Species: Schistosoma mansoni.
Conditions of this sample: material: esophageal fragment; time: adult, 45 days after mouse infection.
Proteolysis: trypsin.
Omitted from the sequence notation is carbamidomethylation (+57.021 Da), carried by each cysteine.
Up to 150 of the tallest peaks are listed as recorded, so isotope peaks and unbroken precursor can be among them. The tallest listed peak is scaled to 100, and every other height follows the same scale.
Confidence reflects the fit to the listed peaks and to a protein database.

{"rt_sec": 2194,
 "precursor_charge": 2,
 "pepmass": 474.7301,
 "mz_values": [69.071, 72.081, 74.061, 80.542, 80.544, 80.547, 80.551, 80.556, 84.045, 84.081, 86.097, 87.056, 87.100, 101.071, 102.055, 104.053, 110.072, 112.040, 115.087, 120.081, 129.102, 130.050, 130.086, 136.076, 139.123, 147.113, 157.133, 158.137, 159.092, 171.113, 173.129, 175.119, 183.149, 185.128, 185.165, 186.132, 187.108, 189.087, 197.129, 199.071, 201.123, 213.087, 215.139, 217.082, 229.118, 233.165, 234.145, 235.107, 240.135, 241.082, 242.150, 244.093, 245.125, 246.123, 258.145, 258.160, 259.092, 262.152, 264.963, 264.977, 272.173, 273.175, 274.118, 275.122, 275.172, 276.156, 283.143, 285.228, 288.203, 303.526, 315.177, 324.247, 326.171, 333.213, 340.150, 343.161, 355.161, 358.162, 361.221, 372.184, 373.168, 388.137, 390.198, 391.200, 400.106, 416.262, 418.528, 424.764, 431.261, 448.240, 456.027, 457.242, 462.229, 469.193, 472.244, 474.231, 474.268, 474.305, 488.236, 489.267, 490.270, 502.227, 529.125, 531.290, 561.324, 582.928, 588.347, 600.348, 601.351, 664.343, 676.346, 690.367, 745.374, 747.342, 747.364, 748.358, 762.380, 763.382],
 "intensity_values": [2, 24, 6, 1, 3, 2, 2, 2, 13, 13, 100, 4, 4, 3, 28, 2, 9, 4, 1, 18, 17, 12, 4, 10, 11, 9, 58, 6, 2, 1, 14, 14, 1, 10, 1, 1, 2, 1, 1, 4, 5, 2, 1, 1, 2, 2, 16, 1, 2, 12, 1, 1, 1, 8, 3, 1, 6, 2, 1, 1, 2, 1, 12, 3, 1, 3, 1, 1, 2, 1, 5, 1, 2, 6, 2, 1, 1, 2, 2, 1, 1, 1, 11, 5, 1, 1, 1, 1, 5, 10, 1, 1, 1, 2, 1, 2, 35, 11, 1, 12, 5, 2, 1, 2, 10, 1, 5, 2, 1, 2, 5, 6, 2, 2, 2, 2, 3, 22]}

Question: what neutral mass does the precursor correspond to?
947.446 Da, found by subtracting 1.00728 from the m/z and multiplying the difference by 2.

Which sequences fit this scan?
[Acetyl]-SEEIDVSK (high, 99%)

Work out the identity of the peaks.
imm L/I 86.10 | a1 102.06 | imm V 72.08 | y1-H2O 129.10 | y2 234.15 | imm K-NH3 84.08 | imm E-H2O 84.05 | b1 130.05 | b2-H2O 241.08 | y4 448.24 | y5 561.32 | y1 147.11 | y3 333.21 | b2 259.09 | y6 690.37 | imm L/I isotope 87.10 | y1-NH3 130.09 | internal-EID 358.16 | internal-EID-H2O 340.15 | b3 388.14

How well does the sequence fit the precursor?
Calculated m/z 474.7297 implies an error of +0.9 ppm.